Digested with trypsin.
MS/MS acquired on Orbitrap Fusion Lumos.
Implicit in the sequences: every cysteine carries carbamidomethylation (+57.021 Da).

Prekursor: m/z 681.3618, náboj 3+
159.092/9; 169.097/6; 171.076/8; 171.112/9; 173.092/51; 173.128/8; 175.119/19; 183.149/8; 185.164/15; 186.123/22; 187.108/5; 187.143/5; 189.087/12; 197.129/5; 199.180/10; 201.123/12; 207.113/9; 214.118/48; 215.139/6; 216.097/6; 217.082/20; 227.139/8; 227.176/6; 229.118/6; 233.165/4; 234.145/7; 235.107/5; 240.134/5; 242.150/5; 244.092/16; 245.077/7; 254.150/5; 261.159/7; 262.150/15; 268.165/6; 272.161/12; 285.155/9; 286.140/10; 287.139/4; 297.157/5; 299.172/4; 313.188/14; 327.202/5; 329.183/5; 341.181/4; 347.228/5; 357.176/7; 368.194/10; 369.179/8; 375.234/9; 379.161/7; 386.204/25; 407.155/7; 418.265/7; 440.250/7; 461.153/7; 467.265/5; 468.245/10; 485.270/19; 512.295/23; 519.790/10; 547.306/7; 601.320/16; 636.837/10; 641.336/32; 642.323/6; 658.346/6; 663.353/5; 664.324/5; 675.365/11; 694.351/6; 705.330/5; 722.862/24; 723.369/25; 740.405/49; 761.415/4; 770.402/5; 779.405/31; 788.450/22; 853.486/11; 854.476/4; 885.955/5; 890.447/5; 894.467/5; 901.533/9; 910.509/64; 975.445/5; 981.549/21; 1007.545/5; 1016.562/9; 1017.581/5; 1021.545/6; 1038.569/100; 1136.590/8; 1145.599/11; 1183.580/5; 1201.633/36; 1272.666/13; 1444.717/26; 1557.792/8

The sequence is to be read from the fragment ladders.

The 3+ precursor at m/z 681.3618 corresponds to a neutral mass of 2041.064 Da.

y series, C-terminal residue first, counted from water plus a proton (19.018):
y1 175.119: +156.101 = R
y2 262.150: +87.031 = S
y3 375.234: +113.084 = L/I
y4 512.295: +137.061 = H
y5 641.336: +129.041 = E
y6 740.405: +99.069 = V
y7 853.486: +113.081 = L/I
y8 910.509: +57.023 = G
y9 981.549: +71.040 = A
y10 1038.569: +57.020 = G
y11 1201.633: +163.064 = Y
y12 1272.666: +71.033 = A
y14 1444.717: +172.051 = a gap (could be D + G, in either order)
y15 1557.792: +113.075 = L/I
Subtracting the last y ion from MH+: 484.28 = an unresolved gap

b series, read from the N-terminus, starting from a proton (1.007):
b2 173.092: +172.085 = a gap (could be A + T, in either order)
b3 272.161: +99.069 = V
b4 386.204: +114.043 = N
b5 485.270: +99.066 = V
b ion 770.402: +285.132 = a gap (could be E + R, or V + W, in either order)

Sequence with mass gaps: <172.085>VNVL<172.051>AYGAGLVEHLSR. Leu and Ile weigh the same, so both are written L.

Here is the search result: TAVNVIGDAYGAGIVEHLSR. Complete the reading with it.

172.085: TA, 172.085 by calculation
172.051: GD, 172.048 by calculation
Its calculated mass is 2041.059 Da, and the precursor gives 2041.064.

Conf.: firm
Marked peaks: 175.119: y1 | 262.150: y2 | 375.234: y3 | 512.295: y4 | 641.336: y5 | 740.405: y6 | 853.486: y7 | 910.509: y8 | 981.549: y9 | 1038.569: y10 | 519.790: y10^2+ | 1201.633: y11 | 601.320: y11^2+ | 1272.666: y12 | 636.837: y12^2+ | 694.351: y13^2+ | 1444.717: y14 | 722.862: y14^2+ | 1557.792: y15 | 779.405: y15^2+ | 885.955: y17^2+ | 173.092: b2 | 272.161: b3 | 386.204: b4 | 485.270: b5 | 770.402: b8 | 1021.545: y10-NH3 | 254.150: b3-H2O | 368.194: b4-H2O | 369.179: b4-NH3 | 467.265: b5-H2O | 468.245: b5-NH3 | 171.112: int(AV) | 173.128: int(LS-CO) | 186.123: int(VN-CO) | 201.123: int(LS) | 207.113: int(AY-CO) | 214.118: int(VN) | 229.118: int(VE) | 235.107: int(AY) | 242.150: int(AGI) | 244.092: int(GDA) | 285.155: int(AVN) | 286.140: int(IGD) | 299.172: int(GAGI) | 313.188: int(VNV) | 327.202: int(NVI) | 357.176: int(IGDA) | 407.155: int(GDAY) | 723.369: y14^2+ iso1